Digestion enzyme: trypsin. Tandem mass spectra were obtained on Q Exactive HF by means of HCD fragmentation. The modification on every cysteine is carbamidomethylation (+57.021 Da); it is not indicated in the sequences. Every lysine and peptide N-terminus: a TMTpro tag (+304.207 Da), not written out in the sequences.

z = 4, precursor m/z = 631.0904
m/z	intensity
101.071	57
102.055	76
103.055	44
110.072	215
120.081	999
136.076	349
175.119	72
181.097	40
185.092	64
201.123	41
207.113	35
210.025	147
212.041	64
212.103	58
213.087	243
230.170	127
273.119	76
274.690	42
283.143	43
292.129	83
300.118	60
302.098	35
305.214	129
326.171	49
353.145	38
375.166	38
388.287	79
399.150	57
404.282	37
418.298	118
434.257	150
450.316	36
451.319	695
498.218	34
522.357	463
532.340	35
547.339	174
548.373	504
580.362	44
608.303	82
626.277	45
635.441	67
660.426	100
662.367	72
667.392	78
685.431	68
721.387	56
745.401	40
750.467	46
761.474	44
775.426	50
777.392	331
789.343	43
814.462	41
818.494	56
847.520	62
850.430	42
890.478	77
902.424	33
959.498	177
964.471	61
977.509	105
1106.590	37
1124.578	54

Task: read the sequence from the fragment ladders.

With a charge of 4+, the precursor at m/z 631.0904 amounts to 2520.332 Da as a neutral molecule.

Starting from water plus a proton (19.018), the y series reads from the C-terminus:
y1 451.319: +432.301 = K(+304.21)
y2 522.357: +71.038 = A
y3 635.441: +113.084 = L/I
y4 750.467: +115.026 = D
y5 847.520: +97.053 = P
Step from the last y ion to MH+: 1673.82 = an unresolved gap

Here is the b series, read from the N-terminus and starting from a proton (1.007):
b1 418.298: +417.291 = L/I with the terminal +304.21
b2 547.339: +129.041 = E
b3 662.367: +115.028 = D
b4 777.392: +115.025 = D
b5 890.478: +113.086 = L/I
b6 977.509: +87.031 = S
b7 1124.578: +147.069 = F

Between the cleavages of b 1124.578 and y 847.520, by the precursor mass: 550.25 = an unresolved gap

These singly charged ions give only part of the sequence: LEDDLSF<gap 550.25>PDLAK. Any L could be I.

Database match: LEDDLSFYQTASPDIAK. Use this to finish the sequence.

550.25: YQTAS, 550.239 by calculation
Its calculated mass is 2520.324 Da, and the precursor gives 2520.332.

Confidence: firm
Fragment annotation: 101.071 Imm-Q, 102.055 Imm-E, 120.081 Imm-F, 136.076 Imm-Y, 185.092 SP internal, 201.123 LS internal, 213.087 PD internal, 292.129 YQ internal, 300.118 SPD internal, 305.214 tag ion, 326.171 PDI internal, 418.298 b1, 451.319 y1, 522.357 y2, 547.339 b2, 635.441 y3, 662.367 b3, 750.467 y4, 777.392 b4, 847.520 y5, 890.478 b5, 959.498 b6-H2O, 977.509 b6, 1124.578 b7